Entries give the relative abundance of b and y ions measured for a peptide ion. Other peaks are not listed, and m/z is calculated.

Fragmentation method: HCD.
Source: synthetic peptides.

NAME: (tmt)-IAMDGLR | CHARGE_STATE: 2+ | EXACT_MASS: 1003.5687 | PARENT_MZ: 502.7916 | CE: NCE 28
(175.119) 33 <y1>, (343.254) 17 <b1>, (345.224) 100 <y3>, (414.291) 10 <b2>, (460.251) 2 <y4>, (545.332) 9 <b3>,
(591.292) 4 <y5>, (660.359) 91 <b4>, (662.329) 19 <y6>, (717.380) 35 <b5>, (830.464) 20 <b6>
$$$$

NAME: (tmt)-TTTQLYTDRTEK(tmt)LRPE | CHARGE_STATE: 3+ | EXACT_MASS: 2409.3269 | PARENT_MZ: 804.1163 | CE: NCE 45
(148.060) 9 <y1>, (245.113) 82 <y2>, (331.218) 46 <b1>, (401.214) 26 <y3>, (432.266) 38 <b2>, (514.298) 13 <y4>,
(533.313) 49 <b3>, (551.327) 10 <y7²⁺>, (629.377) 36 <y8²⁺>, (655.351) 10 <b9²⁺>, (661.372) 100 <b4>, (774.456) 48 <b5>,
(871.556) 27 <y5>, (937.519) 21 <b6>, (1040.565) 19 <y15²⁺>, (1101.646) 22 <y7>, (1153.594) 13 <b8>
$$$$

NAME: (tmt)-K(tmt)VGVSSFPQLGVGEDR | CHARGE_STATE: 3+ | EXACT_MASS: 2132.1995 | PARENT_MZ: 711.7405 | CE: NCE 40
(175.119) 80 <y1>, (290.146) 38 <y2>, (294.218) 21 <b1²⁺>, (343.752) 13 <b2²⁺>, (372.263) 53 <b3²⁺>, (419.188) 3 <y3>,
(421.797) 36 <b4²⁺>, (465.313) 84 <b5²⁺>, (476.210) 20 <y4>, (485.751) 7 <y9²⁺>, (508.829) 93 <b6²⁺>, (575.278) 10 <y5>,
(582.363) 55 <b7²⁺>, (587.428) 27 <b1>, (630.889) 5 <b8²⁺>, (632.300) 61 <y6>, (686.497) 11 <b2>, (694.919) 23 <b9²⁺>,
(743.518) 17 <b3>, (745.384) 53 <y7>, (751.461) 3 <b10²⁺>, (779.971) 5 <b11²⁺>, (842.586) 15 <b4>, (873.442) 24 <y8>,
(929.618) 17 <b5>, (970.495) 100 <y9>, (980.051) 3 <b15²⁺>, (1016.650) 22 <b6>, (1117.564) 10 <y10>, (1163.719) 15 <b7>,
(1204.596) 10 <y11>, (1291.628) 17 <y12>, (1388.830) 1 <b9>, (1390.696) 4 <y13>, (1447.718) 10 <y14>, (1546.786) 8 <y15>
$$$$

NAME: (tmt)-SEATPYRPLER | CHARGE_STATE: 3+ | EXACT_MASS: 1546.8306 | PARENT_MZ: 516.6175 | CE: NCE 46
(175.119) 94 <y1>, (257.653) 4 <y4²⁺>, (304.162) 8 <y2>, (317.202) 21 <b1>, (335.703) 3 <y5²⁺>, (417.235) 15 <y6²⁺>,
(446.245) 100 <b2>, (465.761) 9 <y7²⁺>, (514.298) 69 <y4>, (516.285) 9 <y8²⁺>, (517.282) 75 <b3>, (517.777) 4 <b7²⁺>,
(551.804) 6 <y9²⁺>, (566.303) 2 <b8²⁺>, (616.325) 2 <y10²⁺>, (618.330) 46 <b4>, (622.845) 1 <b9²⁺>, (687.367) 2 <b10²⁺>,
(715.382) 1 <b5>, (878.446) 3 <b6>, (930.516) 3 <y7>
$$$$

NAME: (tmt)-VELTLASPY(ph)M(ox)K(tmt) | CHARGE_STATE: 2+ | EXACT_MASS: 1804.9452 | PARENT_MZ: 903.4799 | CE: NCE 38
(329.239) 51 <b1>, (376.276) 40 <y1>, (458.281) 100 <b2>, (475.716) 1 <y5²⁺>, (523.311) 4 <y2>, (571.365) 50 <b3>,
(672.413) 68 <b4>, (785.497) 50 <b5>, (856.534) 61 <b6>, (863.394) 10 <y4>, (943.566) 40 <b7>, (950.426) 11 <y5>,
(1021.463) 5 <y6>, (1134.547) 3 <y7>, (1235.594) 3 <y8>, (1283.649) 2 <b9>, (1348.678) 1 <y9>
$$$$

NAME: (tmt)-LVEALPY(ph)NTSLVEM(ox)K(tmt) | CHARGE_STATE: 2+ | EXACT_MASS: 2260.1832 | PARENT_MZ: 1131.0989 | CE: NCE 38
(343.254) 48 <b1>, (376.276) 20 <y1>, (442.323) 34 <b2>, (523.311) 7 <y2>, (571.365) 70 <b3>, (642.402) 100 <b4>,
(652.354) 8 <y3>, (751.422) 5 <y4>, (755.486) 74 <b5>, (852.539) 1 <b6>, (864.506) 2 <y5>, (951.538) 2 <y6>,
(1052.586) 2 <y7>, (1095.569) 2 <b7>, (1166.629) 1 <y8>, (1209.612) 2 <b8>, (1506.711) 5 <y10>, (1609.844) 2 <b12>,
(1738.887) 2 <b13>
$$$$